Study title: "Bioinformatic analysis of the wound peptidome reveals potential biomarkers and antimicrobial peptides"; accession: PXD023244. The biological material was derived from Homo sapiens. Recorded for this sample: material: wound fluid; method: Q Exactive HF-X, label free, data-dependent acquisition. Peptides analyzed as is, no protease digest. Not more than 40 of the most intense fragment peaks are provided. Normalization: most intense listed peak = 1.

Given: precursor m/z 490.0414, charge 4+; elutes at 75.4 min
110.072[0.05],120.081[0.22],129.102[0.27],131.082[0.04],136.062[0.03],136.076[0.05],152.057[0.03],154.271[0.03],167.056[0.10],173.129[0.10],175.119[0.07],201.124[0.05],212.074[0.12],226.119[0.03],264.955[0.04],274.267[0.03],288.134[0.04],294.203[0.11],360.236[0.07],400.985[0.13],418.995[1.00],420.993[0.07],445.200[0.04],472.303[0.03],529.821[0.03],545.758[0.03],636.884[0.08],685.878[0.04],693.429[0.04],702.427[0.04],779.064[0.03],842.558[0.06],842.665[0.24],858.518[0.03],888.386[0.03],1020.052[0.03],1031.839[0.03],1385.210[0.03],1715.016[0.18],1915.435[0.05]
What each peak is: [(175.119, "y1"), (294.203, "y5²⁺"), (360.236, "y3"), (472.303, "y8²⁺"), (529.821, "y9²⁺"), (636.884, "y11²⁺"), (685.878, "b12²⁺"), (693.429, "y12²⁺"), (702.427, "y6"), (1715.016, "y15")]
Sequence: [+42.0106]-SLSNKLTLDKLDVKGKR
Chance of being right: 0.95
PTMs: acetylation on the N-terminus | Calculated mass: 1956.1368 Da | Error: -0.1 ppm | Matched intensity: 18% | Cleavages seen: 9 of 16 | Species: Homo sapiens | Order taken from the database: S1-L2, S3-K5, T7-L8, K10-L11, V13-K14, G15-K16